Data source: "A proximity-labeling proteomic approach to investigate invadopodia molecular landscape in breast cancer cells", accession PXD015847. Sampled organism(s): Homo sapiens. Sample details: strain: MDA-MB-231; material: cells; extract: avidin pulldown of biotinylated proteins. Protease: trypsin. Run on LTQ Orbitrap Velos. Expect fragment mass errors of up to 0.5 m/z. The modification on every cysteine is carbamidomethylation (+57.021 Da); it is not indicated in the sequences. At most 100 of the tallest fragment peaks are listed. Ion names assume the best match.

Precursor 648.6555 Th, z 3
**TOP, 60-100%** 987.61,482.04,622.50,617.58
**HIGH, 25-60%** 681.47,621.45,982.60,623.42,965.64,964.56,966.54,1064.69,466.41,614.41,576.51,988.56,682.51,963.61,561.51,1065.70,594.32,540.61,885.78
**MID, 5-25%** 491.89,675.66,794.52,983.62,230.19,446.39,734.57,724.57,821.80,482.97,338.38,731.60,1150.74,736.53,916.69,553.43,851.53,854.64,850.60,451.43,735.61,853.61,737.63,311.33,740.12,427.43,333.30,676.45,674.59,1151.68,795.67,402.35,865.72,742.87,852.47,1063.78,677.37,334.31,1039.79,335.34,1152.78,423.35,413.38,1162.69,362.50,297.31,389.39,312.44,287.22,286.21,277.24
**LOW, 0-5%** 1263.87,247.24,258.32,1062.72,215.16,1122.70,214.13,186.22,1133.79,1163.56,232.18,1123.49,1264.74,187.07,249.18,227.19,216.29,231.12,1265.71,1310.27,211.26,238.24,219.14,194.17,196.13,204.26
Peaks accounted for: 277.24 (b5++), 286.21 (y2-NH3), 427.43 (b9++), 466.41 (b4 or y3), 482.04 (y8++), 491.89 (b10++), 540.61 (b11++), 553.43 (b5), 594.32 (y4), 681.47 (y5), 682.51 (y5 iso1), 724.57 (b8), 740.12 (y14++ or b15++), 794.52 (y6), 795.67 (y6 iso1), 821.80 (b16++), 853.61 (b9), 885.78 (b17++), 964.56 (b10-H2O), 982.60 (b10), 983.62 (b10 iso1), 1150.74 (b12), 1151.68 (b12 iso1), 1263.87 (b13), 1264.74 (b13 iso1)
Ranking:
1. [+42.0106]-LRGPSGGGEEPALSQYQR (85%)
Formula: C82H130N26O29 | Precursor error: -2.6 ppm | Cleavages seen: 10 of 17 | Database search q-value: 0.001 | Source protein: Nuclear pore complex protein Nup88 (NUP88, Q99567) | Observed mass: 1942.945 Da | Residues the ladder does not order: L1-S5, Q15-Y16